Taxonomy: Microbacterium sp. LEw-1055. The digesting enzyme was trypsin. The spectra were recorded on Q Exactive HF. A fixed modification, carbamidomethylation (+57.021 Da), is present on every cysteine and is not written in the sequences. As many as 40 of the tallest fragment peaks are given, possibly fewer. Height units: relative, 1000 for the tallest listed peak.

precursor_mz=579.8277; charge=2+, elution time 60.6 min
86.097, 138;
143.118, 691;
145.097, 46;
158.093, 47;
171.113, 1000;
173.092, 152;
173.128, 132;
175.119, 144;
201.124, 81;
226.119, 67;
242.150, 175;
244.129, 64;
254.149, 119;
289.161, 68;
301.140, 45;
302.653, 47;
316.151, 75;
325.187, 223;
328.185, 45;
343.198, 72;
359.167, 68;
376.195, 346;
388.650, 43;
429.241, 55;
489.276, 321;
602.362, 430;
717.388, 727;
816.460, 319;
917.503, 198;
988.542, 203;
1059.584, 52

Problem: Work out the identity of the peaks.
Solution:
- 175.119: y(1)
- 289.161: y(3)
- 376.195: y(4)
- 489.276: y(5)
- 602.362: y(6)
- 717.388: y(7)
- 816.460: y(8)
- 917.503: y(9)
- 988.542: y(10)
- 1059.584: y(11)
- 171.113: b(2)
- 242.150: b(3)
- 343.198: b(4)
- 158.093: y(1)-NH3
- 359.167: y(4)-NH3
- 325.187: b(4)-H2O
- 143.118: a(2)
- 145.097: int AT-CO
- 173.092: int AT
- 173.128: int TV-CO
- 201.124: int TV
- 226.119: int AAT-H2O
- 244.129: int AAT
- 316.151: int TVD
- 328.185: int VDL
- 86.097: Imm-L/I

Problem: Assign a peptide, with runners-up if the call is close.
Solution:
* VAATVDLISGGR	confident, 99%